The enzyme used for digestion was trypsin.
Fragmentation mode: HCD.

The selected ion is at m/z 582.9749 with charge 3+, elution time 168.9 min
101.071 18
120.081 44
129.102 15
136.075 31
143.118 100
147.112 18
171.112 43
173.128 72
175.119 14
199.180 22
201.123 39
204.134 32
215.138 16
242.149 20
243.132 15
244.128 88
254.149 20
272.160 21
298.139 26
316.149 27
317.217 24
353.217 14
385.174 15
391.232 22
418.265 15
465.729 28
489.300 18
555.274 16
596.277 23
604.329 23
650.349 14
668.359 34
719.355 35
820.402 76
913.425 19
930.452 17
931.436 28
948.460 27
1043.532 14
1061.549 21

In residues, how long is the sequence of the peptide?
The peptide is 17 residues long.

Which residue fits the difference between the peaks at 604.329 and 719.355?
Gap of 115.026 observed, consistent with residue mass 115.027 for aspartate (D).

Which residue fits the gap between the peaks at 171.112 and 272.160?
gap=101.048; residue=threonine (T); residue mass=101.048

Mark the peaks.
- y1, 147.112
- y2, 204.134
- y3, 317.217
- y4, 418.265
- y5, 489.300
- y6, 604.329
- y7, 719.355
- y8, 820.402
- y9, 948.460
- y10, 1061.549
- b2, 171.112
- b3, 272.160
- y1-18, 129.102
- y4-17^2+, 201.123
- y9-18, 930.452
- y9-17, 931.436
- y9-18^2+, 465.729
- y10-18, 1043.532
- b3-18, 254.149
- b4-18, 353.217
- b6-18, 555.274
- b7-18, 668.359
- a2, 143.118
- internal LT, 215.138
- internal LQ, 242.149
- internal TVD-18, 298.139
- internal TVD, 316.149
- imm(Q), 101.071

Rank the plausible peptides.
GLTVDSILQTDDATLGK
How sure: very strong, 99%
Other candidates: none

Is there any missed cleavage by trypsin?
None present.

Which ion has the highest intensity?
The m/z 143.118 peak is a2, meaning the first 2 residues (GL), charge 1+, minus CO.

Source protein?
Endonuclease III-like protein 1 (NTHL1, P78549), residues 150 to 166.

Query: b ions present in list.
b2 and b3.